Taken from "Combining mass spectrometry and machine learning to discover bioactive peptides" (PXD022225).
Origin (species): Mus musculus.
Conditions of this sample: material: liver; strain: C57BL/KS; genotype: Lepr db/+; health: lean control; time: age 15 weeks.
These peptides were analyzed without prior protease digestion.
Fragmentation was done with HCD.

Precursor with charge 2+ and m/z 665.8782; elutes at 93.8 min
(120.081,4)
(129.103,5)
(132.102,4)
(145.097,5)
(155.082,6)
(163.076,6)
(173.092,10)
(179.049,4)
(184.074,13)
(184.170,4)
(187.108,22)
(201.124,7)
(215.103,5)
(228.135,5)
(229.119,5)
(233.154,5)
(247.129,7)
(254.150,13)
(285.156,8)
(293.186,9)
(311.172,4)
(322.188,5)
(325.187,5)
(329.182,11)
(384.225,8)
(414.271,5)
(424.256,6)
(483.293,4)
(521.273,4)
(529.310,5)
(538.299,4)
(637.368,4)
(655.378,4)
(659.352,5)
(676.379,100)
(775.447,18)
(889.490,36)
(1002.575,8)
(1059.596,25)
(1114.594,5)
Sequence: ATVGLNVPASVRF, 99%
Formula: C60H99N17O17
Monoisotopic mass: 1329.7405 Da
Explained intensity: 77%
Bond coverage: 7 of 12
Precursor neutral mass: 1329.742 Da
Stretches of unproven order: A1-T2, P8-V11, R12-F13
Explained peaks:
(120.081,4) immonium F
(129.103,5) ?
(132.102,4) ?
(145.097,5) a2
(155.082,6) b2-H2O
(163.076,6) ?
(173.092,10) b2
(179.049,4) ?
(184.074,13) ?
(184.170,4) ?
(187.108,22) SV internal
(201.124,7) TV internal
(215.103,5) ?
(228.135,5) LN internal
(229.119,5) ?
(233.154,5) ?
(247.129,7) ?
(254.150,13) b3-H2O
(285.156,8) GLN internal
(293.186,9) ?
(311.172,4) b4-H2O
(322.188,5) y2
(325.187,5) ?
(329.182,11) b4
(384.225,8) VGLN internal
(414.271,5) ?
(424.256,6) b5-H2O
(483.293,4) ?
(521.273,4) ?
(529.310,5) ?
(538.299,4) b6-H2O
(637.368,4) b7-H2O
(655.378,4) b7
(659.352,5) y6-NH3
(676.379,100) y6
(775.447,18) y7
(889.490,36) y8
(1002.575,8) y9
(1059.596,25) y10
(1114.594,5) ?